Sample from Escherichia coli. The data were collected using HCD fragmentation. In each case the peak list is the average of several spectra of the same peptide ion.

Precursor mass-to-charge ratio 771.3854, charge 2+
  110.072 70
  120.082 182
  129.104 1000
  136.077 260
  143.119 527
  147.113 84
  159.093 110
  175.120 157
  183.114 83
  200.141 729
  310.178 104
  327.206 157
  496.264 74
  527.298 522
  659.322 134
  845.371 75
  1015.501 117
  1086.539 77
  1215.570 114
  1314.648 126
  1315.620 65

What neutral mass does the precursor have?
1540.756 Da = 2 × (m/z − 1.00728).

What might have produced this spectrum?
[+57.0215]-VAVEAGIADYWYK 99%

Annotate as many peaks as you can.
a1 129.104; Imm-Y 136.077; y1 147.113; Imm-W 159.093; a2 200.141; y2 310.178; b3 327.206; y3 496.264; b5 527.298; y4 659.322; y6 845.371; y8 1015.501; y9 1086.539; y10 1215.570; y11 1314.648

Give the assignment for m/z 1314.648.
m/z 1314.648 corresponds to y11, i.e. the last 11 residues (VEAGIADYWYK), charge 1+.

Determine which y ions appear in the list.
y1, y2, y3, y4, y6, y8, y9, y10 and y11.

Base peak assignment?
It is a1 at m/z 129.104: the first residue (V), charge 1+, minus CO.